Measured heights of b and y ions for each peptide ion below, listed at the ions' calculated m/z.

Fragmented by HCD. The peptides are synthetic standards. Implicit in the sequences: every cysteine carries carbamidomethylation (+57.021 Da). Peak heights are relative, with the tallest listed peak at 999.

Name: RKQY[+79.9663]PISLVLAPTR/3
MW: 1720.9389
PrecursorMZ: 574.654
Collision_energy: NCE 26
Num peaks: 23
175.12 30 y1
187.11 10 y3++
328.65 40 b4++
328.71 30 y6++
373.22 250 y3
377.18 70 b5++
433.72 360 b6++
444.26 470 y4
477.23 180 b7++
533.78 559 b8++
557.34 999 y5
583.31 539 b9++
639.85 160 b10++
656.29 50 b4
656.41 440 y6
675.37 70 b11++
769.49 130 y7
856.53 270 y8
866.43 100 b6
953.46 30 b7
969.61 10 y9
1066.54 50 b8
1165.61 30 b9

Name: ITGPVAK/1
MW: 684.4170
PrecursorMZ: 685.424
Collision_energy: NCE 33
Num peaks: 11
147.11 60 y1
215.14 50 b2
218.15 460 y2
272.16 70 b3
317.22 50 y3
369.21 90 b4
414.27 699 y4
468.28 160 b5
471.29 999 y5
539.32 160 b6
572.34 509 y6

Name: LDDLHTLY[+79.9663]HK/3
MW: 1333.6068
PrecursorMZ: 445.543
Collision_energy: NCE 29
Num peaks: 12
147.11 430 y1
229.12 60 b2
284.17 60 y2
344.15 40 b3
439.70 360 y6++
496.24 240 y7++
527.20 60 y3
553.76 230 y8++
611.27 999 y9++
640.29 160 y4
741.33 509 y5
878.39 120 y6